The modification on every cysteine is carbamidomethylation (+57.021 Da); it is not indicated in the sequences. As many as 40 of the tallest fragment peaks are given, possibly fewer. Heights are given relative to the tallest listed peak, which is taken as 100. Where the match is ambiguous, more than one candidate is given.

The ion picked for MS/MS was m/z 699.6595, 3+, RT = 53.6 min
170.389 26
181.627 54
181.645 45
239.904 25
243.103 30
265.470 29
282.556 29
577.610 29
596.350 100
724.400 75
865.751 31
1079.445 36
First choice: MTGNHLYDFFM[Oxidation]GAPLNPR, weak or M[Oxidation]TGNHLYDFFMGAPLNPR, very weak
The doubt is over which residue is modified.
Ions assigned, taking the likeliest candidate:
ion	m/z
y5	596.350
y7	724.400
b9	1079.445

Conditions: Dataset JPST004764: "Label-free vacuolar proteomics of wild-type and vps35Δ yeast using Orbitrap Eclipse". Species sampled: Saccharomyces cerevisiae. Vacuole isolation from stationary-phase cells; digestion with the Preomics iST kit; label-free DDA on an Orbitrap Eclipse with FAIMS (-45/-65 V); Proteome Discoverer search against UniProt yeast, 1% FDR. Recorded for this sample: strain: BY4741; material: isolated vacuoles; genotype: vps35 deletion; time: stationary phase. The digestion used trypsin. Mass spectrometer: Orbitrap Eclipse. Fragmentation method: HCD.